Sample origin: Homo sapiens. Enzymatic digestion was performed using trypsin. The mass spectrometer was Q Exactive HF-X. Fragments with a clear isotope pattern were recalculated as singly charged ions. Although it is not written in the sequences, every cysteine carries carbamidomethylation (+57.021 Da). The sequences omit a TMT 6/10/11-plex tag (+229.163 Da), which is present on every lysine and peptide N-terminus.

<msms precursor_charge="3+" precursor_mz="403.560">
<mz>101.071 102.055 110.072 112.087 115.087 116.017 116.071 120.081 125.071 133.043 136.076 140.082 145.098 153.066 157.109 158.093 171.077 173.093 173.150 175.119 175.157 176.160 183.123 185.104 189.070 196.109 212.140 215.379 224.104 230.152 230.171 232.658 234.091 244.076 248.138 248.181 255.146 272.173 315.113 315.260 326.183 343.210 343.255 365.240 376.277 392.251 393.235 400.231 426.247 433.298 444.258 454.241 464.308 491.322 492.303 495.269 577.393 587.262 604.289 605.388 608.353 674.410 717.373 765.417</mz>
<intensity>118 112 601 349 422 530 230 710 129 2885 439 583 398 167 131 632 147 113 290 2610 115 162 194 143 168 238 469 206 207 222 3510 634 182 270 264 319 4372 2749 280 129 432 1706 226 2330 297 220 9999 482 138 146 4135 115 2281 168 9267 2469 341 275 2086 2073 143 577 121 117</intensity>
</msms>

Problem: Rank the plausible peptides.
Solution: {"YVLCTAPR": "99%"}

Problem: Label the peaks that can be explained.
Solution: y1+ (175.119) | y2+ (272.173) | y3+ (343.210) | y4+ (444.258) | y5+ (604.289) | y6+ (717.373) | b1+ (393.235) | b2+ (492.303) | b3+ (605.388) | b4+ (765.417) | y1-H2O+ (157.109) | y1-NH3+ (158.093) | y2-NH3+ (255.146) | y3-NH3+ (326.183) | y4-H2O+ (426.247) | y5-NH3+ (587.262) | a1+ (365.240) | a2+ (464.308) | a3+ (577.393) | TA-CO internal (145.098) | TA internal (173.093) | R-NH3 immonium (112.087) | C(cam) immonium (133.043) | Y immonium (136.076) | cleaved tag (230.171)

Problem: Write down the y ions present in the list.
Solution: y1, y2, y3, y4, y5 and y6.

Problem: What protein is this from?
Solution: DNA replication licensing factor MCM3 (MCM3, P25205), residues 357 to 364.

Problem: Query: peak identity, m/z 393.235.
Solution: m/z 393.235 represents b1+, namely the first residue (Y), charge 1+.